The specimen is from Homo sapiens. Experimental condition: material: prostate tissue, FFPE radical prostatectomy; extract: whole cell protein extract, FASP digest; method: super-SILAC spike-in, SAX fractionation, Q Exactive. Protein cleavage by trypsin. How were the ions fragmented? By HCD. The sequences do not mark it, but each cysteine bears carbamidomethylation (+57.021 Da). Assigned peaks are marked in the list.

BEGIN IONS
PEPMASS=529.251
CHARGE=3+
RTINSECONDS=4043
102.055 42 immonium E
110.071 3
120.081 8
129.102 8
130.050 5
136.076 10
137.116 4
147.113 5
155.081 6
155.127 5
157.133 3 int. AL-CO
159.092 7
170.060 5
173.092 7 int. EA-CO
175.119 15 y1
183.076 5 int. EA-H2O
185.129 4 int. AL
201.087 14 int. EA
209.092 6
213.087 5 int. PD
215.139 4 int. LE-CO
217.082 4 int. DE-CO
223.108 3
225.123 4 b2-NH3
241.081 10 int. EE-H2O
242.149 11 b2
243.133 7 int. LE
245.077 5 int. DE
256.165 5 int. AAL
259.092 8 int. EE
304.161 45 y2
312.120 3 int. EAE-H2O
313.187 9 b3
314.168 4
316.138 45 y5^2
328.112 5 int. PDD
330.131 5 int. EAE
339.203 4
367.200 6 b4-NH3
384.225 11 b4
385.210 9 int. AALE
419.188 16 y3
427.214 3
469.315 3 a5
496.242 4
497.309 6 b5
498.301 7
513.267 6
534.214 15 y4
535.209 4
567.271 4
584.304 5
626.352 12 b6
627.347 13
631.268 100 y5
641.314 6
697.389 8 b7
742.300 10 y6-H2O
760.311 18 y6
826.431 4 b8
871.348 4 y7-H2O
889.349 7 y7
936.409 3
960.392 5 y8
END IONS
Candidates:
- LQAALEAEEPDDER | 99%
PTMs: none
Chemical formula: C65H104N18O28
Calculated monoisotopic mass: 1584.7267 Da
Intensity explained: 78%
Bonds covered: 12 of 13
Source protein: Heterogeneous nuclear ribonucleoprotein U-like protein 1 (HNRNPUL1, Q9BUJ2)
Protein positions: 33-46